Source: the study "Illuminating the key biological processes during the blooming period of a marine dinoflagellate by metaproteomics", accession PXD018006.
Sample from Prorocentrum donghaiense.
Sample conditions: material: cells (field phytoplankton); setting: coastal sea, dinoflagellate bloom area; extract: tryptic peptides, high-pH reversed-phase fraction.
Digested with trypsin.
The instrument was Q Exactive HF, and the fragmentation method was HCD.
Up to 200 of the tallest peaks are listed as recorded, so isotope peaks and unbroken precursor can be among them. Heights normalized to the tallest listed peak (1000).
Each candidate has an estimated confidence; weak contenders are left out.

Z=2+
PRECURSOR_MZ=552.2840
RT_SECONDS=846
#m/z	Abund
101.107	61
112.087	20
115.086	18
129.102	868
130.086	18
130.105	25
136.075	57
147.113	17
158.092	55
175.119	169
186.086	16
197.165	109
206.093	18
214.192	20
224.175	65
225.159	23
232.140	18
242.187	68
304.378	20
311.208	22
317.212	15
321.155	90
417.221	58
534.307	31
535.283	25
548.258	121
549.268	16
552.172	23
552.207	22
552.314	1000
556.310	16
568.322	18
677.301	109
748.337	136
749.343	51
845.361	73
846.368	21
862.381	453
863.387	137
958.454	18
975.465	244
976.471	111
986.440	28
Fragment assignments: 175.119 [y1], 232.140 [y2], 417.221 [y4], 548.258 [y5], 677.301 [y6], 748.337 [y7], 862.381 [y8], 975.465 [y9], 242.187 [b2], 556.310 [b5], 158.092 [y1-NH3], 845.361 [y8-NH3], 224.175 [b2-H2O], 225.159 [b2-NH3], 101.107 [a1], 214.192 [a2], 186.086 [internal NA], 112.087 [R-NH3 immonium], 749.343 [y7 isotope], 846.368 [y8-NH3 isotope], 863.387 [y8 isotope], 976.471 [y9 isotope]
Suggested sequence: KLNAEMANGR
How sure: 99%
Alternatives: none in contention
Modifications: none; Elemental formula: C44H78N16O15S; Calculated monoisotopic mass: 1102.5553 Da; Precursor error: -1.7 ppm; Share of listed intensity explained: 45%; Bonds covered: 8 of 9; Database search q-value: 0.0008; Precursor neutral mass: 1102.553 Da; Residues whose order the peaks leave open: A7-N8